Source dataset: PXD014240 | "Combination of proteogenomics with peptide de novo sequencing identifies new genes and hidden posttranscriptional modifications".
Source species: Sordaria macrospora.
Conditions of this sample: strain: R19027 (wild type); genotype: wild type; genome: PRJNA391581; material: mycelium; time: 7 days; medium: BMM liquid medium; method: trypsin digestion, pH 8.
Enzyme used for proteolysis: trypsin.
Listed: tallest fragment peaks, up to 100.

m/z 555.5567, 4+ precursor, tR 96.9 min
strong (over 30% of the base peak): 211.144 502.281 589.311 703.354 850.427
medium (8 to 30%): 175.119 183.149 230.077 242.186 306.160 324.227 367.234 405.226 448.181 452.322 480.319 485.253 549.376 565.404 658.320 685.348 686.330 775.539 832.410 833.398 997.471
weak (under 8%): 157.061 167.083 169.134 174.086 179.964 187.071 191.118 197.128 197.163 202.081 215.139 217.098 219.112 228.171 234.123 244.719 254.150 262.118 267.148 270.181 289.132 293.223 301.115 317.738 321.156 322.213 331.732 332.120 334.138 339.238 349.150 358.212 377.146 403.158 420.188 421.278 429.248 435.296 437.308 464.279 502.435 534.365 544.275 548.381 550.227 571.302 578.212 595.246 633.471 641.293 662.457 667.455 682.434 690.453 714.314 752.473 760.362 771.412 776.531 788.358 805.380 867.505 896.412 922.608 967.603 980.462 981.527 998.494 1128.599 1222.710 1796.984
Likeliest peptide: LKPLLPLFADNFFNSPVMR, 99%
Chemical formula: C106H163N25O25S; Theoretical neutral mass: 2218.1973 Da; Error: +0.2 ppm; Cleavages seen: 15 of 18; From protein: Presequence protease, mitochondrial (SMACR_03974, A0A8S9A2H5); Protein positions: 582-600; Organism: Sordaria macrospora; Measured neutral mass: 2218.198 Da; Residues the ladder does not order: L1-K2, A9-N11
Fragment ions: 169.134 (internal-PV-CO); 174.086 (internal-NS-CO); 175.119 (y1); 183.149 (internal-PL-CO); 187.071 (internal-AD); 191.118 (internal-FA-CO); 197.128 (internal-PV); 202.081 (internal-NS); 211.144 (internal-PL); 219.112 (internal-FA); 230.077 (internal-DN); 234.123 (internal-NF-CO); 242.186 (b2); 262.118 (internal-NF); 289.132 (y2-NH3); 301.115 (internal-ADN); 306.160 (y2); 322.213 (b3-NH3); 324.227 (internal-PLL); 331.732 (b6++); 334.138 (internal-FAD); 339.238 (b3); 349.150 (internal-FNS); 358.212 (internal-PLF); 377.146 (internal-DNF); 405.226 (y3); 421.278 (internal-PLLP); 429.248 (internal-PLFA); 435.296 (b4-NH3); 437.308 (internal-LLPL); 448.181 (internal-FADN); 452.322 (b4); 485.253 (y4-NH3); 502.281 (y4); 534.365 (internal-PLLPL); 544.275 (internal-PLFAD); 548.381 (b5-NH3); 565.404 (b5); 571.302 (y5-H2O); 589.311 (y5); 658.320 (internal-PLFADN); 662.457 (b6); 685.348 (y6-H2O); 686.330 (y6-NH3); 703.354 (y6); 714.314 (y12-NH3++); 775.539 (b7); 832.410 (y7-H2O); 833.398 (y7-NH3); 850.427 (y7); 922.608 (b8); 980.462 (y8-NH3); 1222.710 (b11); 1796.984 (b16-H2O)